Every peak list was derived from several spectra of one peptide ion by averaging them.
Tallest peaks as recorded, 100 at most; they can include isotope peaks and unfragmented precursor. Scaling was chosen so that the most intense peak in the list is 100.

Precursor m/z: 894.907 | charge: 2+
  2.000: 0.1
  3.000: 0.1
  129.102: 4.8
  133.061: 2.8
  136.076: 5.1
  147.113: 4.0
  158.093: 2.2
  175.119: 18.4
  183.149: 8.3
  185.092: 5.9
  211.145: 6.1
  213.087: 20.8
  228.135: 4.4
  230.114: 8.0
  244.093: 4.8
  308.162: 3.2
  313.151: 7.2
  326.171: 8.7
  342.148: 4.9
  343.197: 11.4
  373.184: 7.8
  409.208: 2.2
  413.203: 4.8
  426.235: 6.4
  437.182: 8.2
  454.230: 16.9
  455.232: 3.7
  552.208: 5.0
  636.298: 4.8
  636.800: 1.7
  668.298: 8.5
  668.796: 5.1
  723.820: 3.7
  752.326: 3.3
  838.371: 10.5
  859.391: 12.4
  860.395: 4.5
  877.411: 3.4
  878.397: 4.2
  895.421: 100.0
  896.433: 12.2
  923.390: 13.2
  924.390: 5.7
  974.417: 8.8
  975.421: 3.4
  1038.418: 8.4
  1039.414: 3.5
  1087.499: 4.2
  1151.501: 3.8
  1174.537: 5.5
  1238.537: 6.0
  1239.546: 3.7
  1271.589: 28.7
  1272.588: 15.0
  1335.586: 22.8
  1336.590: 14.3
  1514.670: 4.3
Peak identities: y(1) = 175.119 | y(3) = 437.182 | y(4) = 552.208 | y(6) = 752.326 | y(8) = 923.390 | y(9) = 1038.418 | y(10) = 1151.501 | y(11) = 1238.537 | y(12) = 1335.586 | y(12)^2 = 668.298 | y(15)^2 = 838.371 | b(2) = 211.145 | b(3) = 326.171 | b(4) = 454.230 | y(1)-NH3 = 158.093 | y(3)-CH4SO = 373.184 | y(8)-CH4SO = 859.391 | y(9)-CH4SO = 974.417 | y(10)-CH4SO = 1087.499 | y(11)-CH4SO = 1174.537 | y(12)-CH4SO = 1271.589 | y(12)-CH4SO^2 = 636.298 | y(13)-NH3^2 = 723.820 | y(14)-CH4SO = 1514.670 | b(3)-H2O = 308.162 | a(2) = 183.149 | a(4) = 426.235 | int PS = 185.092 | int PD = 213.087 | int DQ = 244.093 | int QPS = 313.151 | int PSLD = 413.203 | b(4)+i = 455.232 | y(12)-CH4SO^2+i = 636.800 | y(12)^2+i = 668.796 | y(8)-CH4SO+i = 860.395 | y(8)+i = 924.390 | y(9)-CH4SO+i = 975.421 | y(9)+i = 1039.414 | y(11)+i = 1239.546 | y(12)-CH4SO+i = 1272.588 | y(12)+i = 1336.590
Candidate: IPDQPSLDGNTVDM[Oxidation]DR
Probability correct: 99%
Alternative assignments: -
Mods: oxidation on M14
Chemical formula: C72H117N21O30S
Theoretical neutral mass: 1787.7996 Da
Protein: Flagellar basal body rod protein FlgB (flgB, P0ABW9)
Position in protein: 89-104

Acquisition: Species of origin: Escherichia coli. The fragments were produced by HCD.